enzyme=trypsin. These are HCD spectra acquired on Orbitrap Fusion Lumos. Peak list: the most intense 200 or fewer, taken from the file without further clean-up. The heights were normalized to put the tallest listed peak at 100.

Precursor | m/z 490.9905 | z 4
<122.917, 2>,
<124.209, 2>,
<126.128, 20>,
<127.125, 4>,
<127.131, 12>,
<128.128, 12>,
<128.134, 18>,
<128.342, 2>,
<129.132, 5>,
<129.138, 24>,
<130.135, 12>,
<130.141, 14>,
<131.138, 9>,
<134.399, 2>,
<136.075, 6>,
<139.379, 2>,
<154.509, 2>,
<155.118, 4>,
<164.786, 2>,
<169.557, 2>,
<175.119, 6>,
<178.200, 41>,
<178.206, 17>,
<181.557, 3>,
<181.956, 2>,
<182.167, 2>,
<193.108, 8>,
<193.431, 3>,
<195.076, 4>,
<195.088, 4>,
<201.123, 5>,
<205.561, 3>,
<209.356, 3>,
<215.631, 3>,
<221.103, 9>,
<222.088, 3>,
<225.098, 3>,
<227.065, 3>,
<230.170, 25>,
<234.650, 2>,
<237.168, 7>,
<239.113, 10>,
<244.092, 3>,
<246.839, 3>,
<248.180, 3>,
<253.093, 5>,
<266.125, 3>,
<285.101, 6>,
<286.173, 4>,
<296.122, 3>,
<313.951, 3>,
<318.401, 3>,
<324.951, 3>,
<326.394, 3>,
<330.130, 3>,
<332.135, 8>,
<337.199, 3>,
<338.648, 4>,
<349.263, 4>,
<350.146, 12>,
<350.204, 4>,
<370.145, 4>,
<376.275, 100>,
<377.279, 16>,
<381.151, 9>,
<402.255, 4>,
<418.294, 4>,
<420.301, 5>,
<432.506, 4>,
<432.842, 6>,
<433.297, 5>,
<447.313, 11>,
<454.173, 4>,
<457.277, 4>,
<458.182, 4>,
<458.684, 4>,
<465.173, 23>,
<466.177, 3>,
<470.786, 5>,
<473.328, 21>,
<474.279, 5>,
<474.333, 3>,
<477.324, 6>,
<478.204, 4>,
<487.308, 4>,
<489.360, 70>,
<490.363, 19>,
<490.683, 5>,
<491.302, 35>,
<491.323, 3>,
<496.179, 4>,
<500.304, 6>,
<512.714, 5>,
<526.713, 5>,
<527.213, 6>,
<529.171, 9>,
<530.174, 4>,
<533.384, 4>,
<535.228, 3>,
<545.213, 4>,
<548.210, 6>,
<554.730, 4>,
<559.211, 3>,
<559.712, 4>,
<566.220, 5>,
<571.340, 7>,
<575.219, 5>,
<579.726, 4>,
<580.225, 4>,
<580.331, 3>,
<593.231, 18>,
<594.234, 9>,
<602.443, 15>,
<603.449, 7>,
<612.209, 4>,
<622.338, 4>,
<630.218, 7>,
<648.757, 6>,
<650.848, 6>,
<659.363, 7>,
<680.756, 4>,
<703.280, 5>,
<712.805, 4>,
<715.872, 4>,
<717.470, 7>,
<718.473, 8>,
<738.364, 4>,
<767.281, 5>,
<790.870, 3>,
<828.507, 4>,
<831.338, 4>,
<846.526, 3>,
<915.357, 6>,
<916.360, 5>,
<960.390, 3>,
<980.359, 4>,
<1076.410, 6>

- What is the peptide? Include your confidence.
  HM[+15.9949]EDTHPDHQDILK[+229.1629]
Confidence in the match: probable

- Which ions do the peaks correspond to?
  376.275 is y1 | 489.360 is y2 | 602.443 is y3 | 717.470 is y4 | 285.101 is b2 | 529.171 is b4 | 630.218 is b5 | 767.281 is b6 | 828.507 is y5-NH3 | 221.103 is b2-CH4SO | 350.146 is b3-CH4SO | 465.173 is b4-CH4SO | 566.220 is b5-CH4SO | 612.209 is b5-H2O | 703.280 is b6-CH4SO | 915.357 is b8-CH4SO | 381.151 is internal DHQ | 478.204 is internal PDHQ | 496.179 is internal DHQD | 593.231 is internal PDHQD | 230.170 is tag ion | 126.128 is reporter ion | 127.125 is reporter ion | 127.131 is reporter ion | 128.128 is reporter ion | 128.134 is reporter ion | 129.132 is reporter ion | 129.138 is reporter ion | 130.135 is reporter ion | 130.141 is reporter ion | 131.138 is reporter ion | 377.279 is y1 isotope | 466.177 is b4-CH4SO isotope | 490.363 is y2 isotope | 530.174 is b4 isotope | 594.234 is internal PDHQD isotope | 603.449 is y3 isotope | 916.360 is b8-CH4SO isotope